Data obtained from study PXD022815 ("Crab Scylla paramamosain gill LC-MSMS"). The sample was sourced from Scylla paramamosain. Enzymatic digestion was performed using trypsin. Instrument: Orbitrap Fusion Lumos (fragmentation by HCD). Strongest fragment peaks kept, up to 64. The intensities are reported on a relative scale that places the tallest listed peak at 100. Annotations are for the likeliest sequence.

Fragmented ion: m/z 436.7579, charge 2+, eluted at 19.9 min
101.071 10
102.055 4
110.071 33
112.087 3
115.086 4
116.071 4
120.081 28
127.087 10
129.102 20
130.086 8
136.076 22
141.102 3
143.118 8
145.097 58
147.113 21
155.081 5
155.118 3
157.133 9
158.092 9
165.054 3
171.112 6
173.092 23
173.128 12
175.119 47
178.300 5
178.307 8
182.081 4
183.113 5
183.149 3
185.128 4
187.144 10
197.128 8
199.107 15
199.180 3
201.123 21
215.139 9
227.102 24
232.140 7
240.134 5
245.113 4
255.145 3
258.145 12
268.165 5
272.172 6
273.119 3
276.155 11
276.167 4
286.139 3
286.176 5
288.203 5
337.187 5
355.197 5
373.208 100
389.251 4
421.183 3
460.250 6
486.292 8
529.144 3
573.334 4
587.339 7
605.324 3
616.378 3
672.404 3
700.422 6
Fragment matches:
147.113 → y1
276.155 → y2
373.208 → y3
486.292 → y4
587.339 → y5
700.422 → y6
173.092 → b2
286.176 → b3
129.102 → y1-H2O
130.086 → y1-NH3
258.145 → y2-H2O
355.197 → y3-H2O
155.081 → b2-H2O
268.165 → b3-H2O
145.097 → a2
102.055 → immonium E
First choice: TAITIPEK - 99%
Modified residues: none; Molecular formula: C39H69N9O13; Precursor error: -0.3 ppm; Explained intensity: 42%; Backbone bonds with an ion: 6 of 7; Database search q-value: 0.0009; Source protein: Transcriptional activator protein Pur-alpha (O3P69_001108, A0AAW0UP00); Order taken from the database: T1-A2